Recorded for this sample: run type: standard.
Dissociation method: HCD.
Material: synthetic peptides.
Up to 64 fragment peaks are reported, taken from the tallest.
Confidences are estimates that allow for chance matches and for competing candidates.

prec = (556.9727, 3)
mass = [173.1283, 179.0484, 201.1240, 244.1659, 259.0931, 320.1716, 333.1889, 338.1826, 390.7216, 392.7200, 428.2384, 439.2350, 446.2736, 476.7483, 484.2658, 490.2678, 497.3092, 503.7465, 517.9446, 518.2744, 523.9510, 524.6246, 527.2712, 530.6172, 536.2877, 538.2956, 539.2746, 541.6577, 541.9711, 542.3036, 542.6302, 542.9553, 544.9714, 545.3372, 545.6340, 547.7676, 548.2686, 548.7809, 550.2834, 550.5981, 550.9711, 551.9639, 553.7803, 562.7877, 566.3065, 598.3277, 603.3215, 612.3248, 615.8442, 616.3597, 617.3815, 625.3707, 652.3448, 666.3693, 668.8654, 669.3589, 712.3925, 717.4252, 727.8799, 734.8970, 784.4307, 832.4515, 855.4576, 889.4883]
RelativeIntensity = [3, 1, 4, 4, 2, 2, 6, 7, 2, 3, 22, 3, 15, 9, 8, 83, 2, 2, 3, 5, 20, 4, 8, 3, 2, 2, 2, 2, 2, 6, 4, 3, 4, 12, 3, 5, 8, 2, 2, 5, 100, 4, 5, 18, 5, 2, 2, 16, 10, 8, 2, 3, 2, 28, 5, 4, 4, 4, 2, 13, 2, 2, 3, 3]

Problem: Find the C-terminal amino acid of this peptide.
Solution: Arginine [R].

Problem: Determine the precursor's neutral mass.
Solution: 1667.896 Da, from (m/z − 1.00728) × 3.

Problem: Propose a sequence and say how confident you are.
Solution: VTHTVNKGDTAVLSAR
How sure: 0.99

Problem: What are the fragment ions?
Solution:
333.1889,y3
446.2736,y4
545.3372,y5
717.4252,y7
832.4515,y8
566.3065,y11 2+
615.8442,y12 2+
666.3693,y13 2+
734.8970,y14 2+
490.2678,y14 3+
523.9510,y15 3+
201.1240,b2
338.1826,b3
439.2350,b4
538.2956,b5
652.3448,b6
390.7216,b7 2+
476.7483,b9 2+
527.2712,b10 2+
562.7877,b11 2+
612.3248,b12 2+
668.8654,b13 2+
320.1716,b3-H2O
553.7803,b11-H2O 2+
603.3215,b12-H2O 2+
173.1283,a2
550.9711,parent-H2O 3+